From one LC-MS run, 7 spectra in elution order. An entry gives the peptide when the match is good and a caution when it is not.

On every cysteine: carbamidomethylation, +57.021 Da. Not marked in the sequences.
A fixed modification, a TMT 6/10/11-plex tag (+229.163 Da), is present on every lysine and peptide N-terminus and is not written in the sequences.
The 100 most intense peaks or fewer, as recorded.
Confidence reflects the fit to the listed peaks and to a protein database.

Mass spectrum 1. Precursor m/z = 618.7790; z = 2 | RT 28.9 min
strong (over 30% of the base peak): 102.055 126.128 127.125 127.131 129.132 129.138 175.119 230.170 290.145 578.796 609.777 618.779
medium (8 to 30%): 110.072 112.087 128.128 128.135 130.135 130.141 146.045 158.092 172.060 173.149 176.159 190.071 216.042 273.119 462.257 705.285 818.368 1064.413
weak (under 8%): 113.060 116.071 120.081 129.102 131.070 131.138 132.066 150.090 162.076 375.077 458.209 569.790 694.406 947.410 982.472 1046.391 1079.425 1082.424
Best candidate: TMY(+79.97)LEDR
How sure: near certain
Modified residues: phosphorylation on Y3; Monoisotopic mass: 1235.5460 Da; Error: -2.1 ppm; Matched intensity: 76%; Backbone bonds with an ion: 5 of 6; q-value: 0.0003
Annotated peaks:
- 175.119: y1
- 290.145: y2
- 462.257: b2
- 705.285: b3
- 818.368: b4
- 947.410: b5
- 158.092: y1-NH3
- 273.119: y2-NH3
- 569.790: precursor-H3PO4²⁺
- 609.777: precursor-H2O²⁺
- 618.779: precursor²⁺
- 375.077: internal-MY(+79.97)
- 102.055: Imm-E
- 112.087: Imm-R-NH3
- 216.042: Imm-Y(ph)
- 230.170: cleaved tag
- 126.128: reporter ion
- 127.125: reporter ion
- 127.131: reporter ion
- 128.128: reporter ion
- 128.135: reporter ion
- 129.132: reporter ion
- 129.138: reporter ion
- 130.135: reporter ion
- 130.141: reporter ion
- 131.138: reporter ion

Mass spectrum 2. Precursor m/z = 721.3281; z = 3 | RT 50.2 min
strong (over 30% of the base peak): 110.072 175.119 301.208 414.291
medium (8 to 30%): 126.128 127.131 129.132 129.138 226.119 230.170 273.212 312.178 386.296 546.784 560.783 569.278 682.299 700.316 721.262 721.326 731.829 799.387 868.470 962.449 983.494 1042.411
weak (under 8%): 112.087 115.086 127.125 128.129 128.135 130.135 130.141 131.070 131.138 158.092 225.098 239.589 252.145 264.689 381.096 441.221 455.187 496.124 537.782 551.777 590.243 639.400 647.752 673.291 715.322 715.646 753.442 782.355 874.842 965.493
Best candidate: ALPQNDDHY(+79.97)VMQEHR
How sure: near certain
Modified residues: phosphorylation on Y9; Monoisotopic mass: 2160.9615 Da; Error: +0.5 ppm; Matched intensity: 89%; Backbone bonds with an ion: 13 of 14; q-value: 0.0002
Annotated peaks:
- 175.119: y1
- 312.178: y2
- 441.221: y3
- 569.278: y4
- 700.316: y5
- 799.387: y6
- 1042.411: y7
- 590.243: y8²⁺
- 647.752: y9²⁺
- 874.842: y13²⁺
- 301.208: b1
- 414.291: b2
- 639.400: b4
- 753.442: b5
- 868.470: b6
- 983.494: b7
- 560.783: b8²⁺
- 682.299: b9²⁺
- 731.829: b10²⁺
- 158.092: y1-NH3
- 782.355: y6-NH3
- 965.493: b7-H2O
- 551.777: b8-H2O²⁺
- 673.291: b9-H2O²⁺
- 273.212: a1
- 386.296: a2
- 715.322: precursor-H2O³⁺
- 715.646: precursor-NH3³⁺
- 721.326: precursor³⁺
- 226.119: internal-PQ
- 381.096: internal-HY(+79.97)
- 455.187: internal-PQND
- 496.124: internal-DHY(+79.97)
- 110.072: Imm-H
- 112.087: Imm-R-NH3
- 230.170: cleaved tag
- 126.128: reporter ion
- 127.125: reporter ion
- 127.131: reporter ion
- 128.129: reporter ion
- 128.135: reporter ion
- 129.132: reporter ion
- 129.138: reporter ion
- 130.135: reporter ion
- 130.141: reporter ion
- 131.138: reporter ion

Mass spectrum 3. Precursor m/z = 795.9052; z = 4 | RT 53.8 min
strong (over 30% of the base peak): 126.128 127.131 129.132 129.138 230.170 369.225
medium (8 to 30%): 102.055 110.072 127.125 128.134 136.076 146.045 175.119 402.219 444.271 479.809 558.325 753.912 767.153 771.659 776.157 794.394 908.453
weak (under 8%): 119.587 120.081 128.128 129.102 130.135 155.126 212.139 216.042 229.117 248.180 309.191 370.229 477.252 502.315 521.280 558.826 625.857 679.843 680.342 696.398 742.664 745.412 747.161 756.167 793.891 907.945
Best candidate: GDKQVEY(+79.97)LDLDLDSGKST(+79.97)PPR
How sure: toss-up
Could also be: GDKQVEY(+79.97)LDLDLDS(+79.97)GKSTPPR (long shot); GDKQVEYLDLDLDS(+79.97)GKST(+79.97)PPR (long shot); GDKQVEY(+79.97)LDLDLDSGKS(+79.97)TPPR (long shot)
These differ only in where the modification sits.
Annotated peaks, assuming the first:
- 175.119: y1
- 369.225: y3
- 402.219: b2
- 444.271: b4²⁺
- 558.325: b6²⁺
- 679.843: b7²⁺
- 793.891: b9²⁺
- 907.945: b11²⁺
- 229.117: internal-VE
- 502.315: internal-SGK
- 102.055: Imm-E
- 136.076: Imm-Y
- 216.042: Imm-Y(ph)
- 230.170: cleaved tag
- 126.128: reporter ion
- 127.125: reporter ion
- 127.131: reporter ion
- 128.128: reporter ion
- 128.134: reporter ion
- 129.132: reporter ion
- 129.138: reporter ion
- 130.135: reporter ion
- 370.229: y3 isotope
- 558.826: b6²⁺ isotope
- 680.342: b7²⁺ isotope

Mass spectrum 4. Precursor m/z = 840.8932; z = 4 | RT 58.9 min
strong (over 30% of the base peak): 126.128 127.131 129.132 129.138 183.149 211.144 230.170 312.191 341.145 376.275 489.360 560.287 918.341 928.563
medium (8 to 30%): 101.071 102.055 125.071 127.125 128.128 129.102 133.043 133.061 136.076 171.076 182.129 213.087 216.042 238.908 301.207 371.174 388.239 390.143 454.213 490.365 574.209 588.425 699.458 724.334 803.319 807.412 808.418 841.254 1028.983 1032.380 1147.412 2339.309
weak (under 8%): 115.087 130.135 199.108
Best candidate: ASGDY(+79.97)DNDCTNPITPLCTQPDQVIK
How sure: very likely
Modified residues: phosphorylation on Y5; Monoisotopic mass: 3359.5457 Da; Error: -0.6 ppm; Matched intensity: 84%; Backbone bonds with an ion: 11 of 24; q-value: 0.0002
Annotated peaks:
- 376.275: y1
- 489.360: y2
- 588.425: y3
- 928.563: y6
- 301.207: b1
- 388.239: b2
- 560.287: b4
- 803.319: b5
- 918.341: b6
- 1032.380: b7
- 1147.412: b8
- 699.458: y4-NH3
- 183.149: internal-PI-CO
- 199.108: internal-TP
- 211.144: internal-PI
- 213.087: internal-PD
- 312.191: internal-PIT
- 341.145: internal-QPD
- 371.174: internal-PLC
- 390.143: internal-CTQ
- 101.071: Imm-Q
- 133.043: Imm-C(cam)
- 136.076: Imm-Y
- 216.042: Imm-Y(ph)
- 230.170: cleaved tag
- 126.128: reporter ion
- 127.125: reporter ion
- 127.131: reporter ion
- 128.128: reporter ion
- 129.132: reporter ion
- 129.138: reporter ion
- 130.135: reporter ion
- 490.365: y2 isotope

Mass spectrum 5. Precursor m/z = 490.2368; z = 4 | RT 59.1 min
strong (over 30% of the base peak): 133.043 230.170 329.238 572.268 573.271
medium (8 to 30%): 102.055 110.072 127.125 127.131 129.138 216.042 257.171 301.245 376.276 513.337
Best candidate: VY(+79.97)LCNQDENHK
How sure: very likely
Modified residues: phosphorylation on Y2; Monoisotopic mass: 1956.9171 Da; Error: +0.5 ppm; Matched intensity: 100%; Backbone bonds with an ion: 4 of 10; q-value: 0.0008
Annotated peaks:
- 376.276: y1
- 513.337: y2
- 257.171: y2²⁺
- 329.238: b1
- 572.268: b2
- 301.245: a1
- 102.055: Imm-E
- 110.072: Imm-H
- 133.043: Imm-C(cam)
- 216.042: Imm-Y(ph)
- 230.170: cleaved tag
- 127.125: reporter ion
- 127.131: reporter ion
- 129.138: reporter ion
- 573.271: b2 isotope

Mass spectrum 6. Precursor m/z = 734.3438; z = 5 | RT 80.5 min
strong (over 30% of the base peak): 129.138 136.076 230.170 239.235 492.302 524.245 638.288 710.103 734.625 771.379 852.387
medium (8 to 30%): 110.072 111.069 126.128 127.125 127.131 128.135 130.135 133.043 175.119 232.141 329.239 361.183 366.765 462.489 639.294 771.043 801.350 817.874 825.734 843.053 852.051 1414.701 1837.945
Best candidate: VYLCNQDENHKHAQDY(+79.97)VLTYNYEGR
How sure: toss-up
Could also be: VYLCNQDENHKHAQDYVLT(+79.97)YNYEGR (long shot)
These differ only in where the modification sits.
Annotated peaks, assuming the first:
- 175.119: y1
- 232.141: y2
- 361.183: y3
- 524.245: y4
- 638.288: y5
- 801.350: y6
- 329.239: b1
- 492.302: b2
- 771.043: b15³⁺
- 852.051: b16³⁺
- 110.072: Imm-H
- 133.043: Imm-C(cam)
- 136.076: Imm-Y
- 230.170: cleaved tag
- 126.128: reporter ion
- 127.125: reporter ion
- 127.131: reporter ion
- 128.135: reporter ion
- 129.138: reporter ion
- 130.135: reporter ion
- 639.294: y5 isotope

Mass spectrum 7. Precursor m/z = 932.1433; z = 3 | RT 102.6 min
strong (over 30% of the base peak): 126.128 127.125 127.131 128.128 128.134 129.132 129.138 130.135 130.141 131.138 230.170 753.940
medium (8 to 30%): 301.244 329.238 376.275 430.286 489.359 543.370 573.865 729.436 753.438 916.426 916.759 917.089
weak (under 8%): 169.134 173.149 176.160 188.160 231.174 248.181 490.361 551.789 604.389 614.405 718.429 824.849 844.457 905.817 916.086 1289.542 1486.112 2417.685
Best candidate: VTIADDY(+79.97)SDPFDAKNDLK
How sure: very likely
Could also be: VTIADDYS(+79.97)DPFDAKNDLK (long shot)
These differ only in where the modification sits.
Modified residues: phosphorylation on Y7; Monoisotopic mass: 2793.4082 Da; Error: -0.1 ppm; Matched intensity: 88%; Backbone bonds with an ion: 12 of 17; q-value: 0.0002
Annotated peaks, assuming the first:
- 376.275: y1
- 489.359: y2
- 604.389: y3
- 718.429: y4
- 573.865: y6²⁺
- 753.438: y9²⁺
- 329.238: b1
- 430.286: b2
- 543.370: b3
- 614.405: b4
- 729.436: b5
- 844.457: b6
- 1289.542: b9
- 301.244: a1
- 230.170: cleaved tag
- 126.128: reporter ion
- 127.125: reporter ion
- 127.131: reporter ion
- 128.128: reporter ion
- 128.134: reporter ion
- 129.132: reporter ion
- 129.138: reporter ion
- 130.135: reporter ion
- 130.141: reporter ion
- 131.138: reporter ion
- 231.174: cleaved tag isotope
- 490.361: y2 isotope
- 753.940: y9²⁺ isotope

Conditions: The sample under study is from Homo sapiens. The study examines tyrosine kinase signaling networks downstream of HER2 inhibition in HER2-positive breast cancer cells, using a HER2-targeting DARPin, to look for a common adaptive response program. Phosphotyrosine peptides were enriched and quantified label-free by LC-MS. Sample details: material: epithelial cells; health: HER2-positive breast cancer; extract: phosphotyrosine immunoprecipitation and IMAC phosphopeptide enrichment. Enzyme: trypsin. Note that the data were acquired on Q Exactive with HCD fragmentation.